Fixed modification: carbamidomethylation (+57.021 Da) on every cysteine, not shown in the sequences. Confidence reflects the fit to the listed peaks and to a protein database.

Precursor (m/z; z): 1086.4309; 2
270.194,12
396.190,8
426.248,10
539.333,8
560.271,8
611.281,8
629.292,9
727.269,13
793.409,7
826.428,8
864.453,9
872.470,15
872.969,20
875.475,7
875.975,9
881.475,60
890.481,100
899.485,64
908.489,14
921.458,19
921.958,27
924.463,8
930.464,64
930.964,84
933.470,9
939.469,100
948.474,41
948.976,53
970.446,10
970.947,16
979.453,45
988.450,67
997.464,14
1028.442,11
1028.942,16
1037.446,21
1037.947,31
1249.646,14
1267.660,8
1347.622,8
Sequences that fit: no reliable match
Observed mass: 2170.847 Da

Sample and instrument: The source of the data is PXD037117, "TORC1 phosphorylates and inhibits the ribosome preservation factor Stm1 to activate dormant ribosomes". The study covers Saccharomyces cerevisiae and Homo sapiens. Experimental condition: extract: phosphopeptides (Fe(III)-IMAC enrichment). The instrument used was Orbitrap Fusion Lumos.